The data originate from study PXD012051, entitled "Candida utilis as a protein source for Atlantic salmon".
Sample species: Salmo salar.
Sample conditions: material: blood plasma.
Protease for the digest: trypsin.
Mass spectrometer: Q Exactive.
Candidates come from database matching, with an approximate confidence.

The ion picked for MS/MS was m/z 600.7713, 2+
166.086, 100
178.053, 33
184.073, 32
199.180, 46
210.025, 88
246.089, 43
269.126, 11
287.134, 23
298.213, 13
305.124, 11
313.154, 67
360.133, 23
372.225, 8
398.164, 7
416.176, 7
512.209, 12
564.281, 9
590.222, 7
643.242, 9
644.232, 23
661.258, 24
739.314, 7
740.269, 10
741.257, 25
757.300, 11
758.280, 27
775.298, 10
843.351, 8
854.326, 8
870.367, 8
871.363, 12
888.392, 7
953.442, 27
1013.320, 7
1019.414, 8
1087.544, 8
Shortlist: {"ANTENMNIFF": "99%"}
Mods: none; Calculated mass: 1199.5281 Da; Matched intensity: 55%; Organism: Salmo salar; Precursor neutral mass: 1199.528 Da
Ions assigned: y1 = 166.09, int. NM = 246.09, b3-H2O = 269.13, b3 = 287.13, y2 = 313.15, int. NMN = 360.13, b4-H2O = 398.16, b4 = 416.18, b5-H2O = 512.21, b6-H2O = 643.24, b6-NH3 = 644.23, b6 = 661.26, b7-H2O = 757.30, b7-NH3 = 758.28, b7 = 775.30, b8-H2O = 870.37, b8-NH3 = 871.36, b8 = 888.39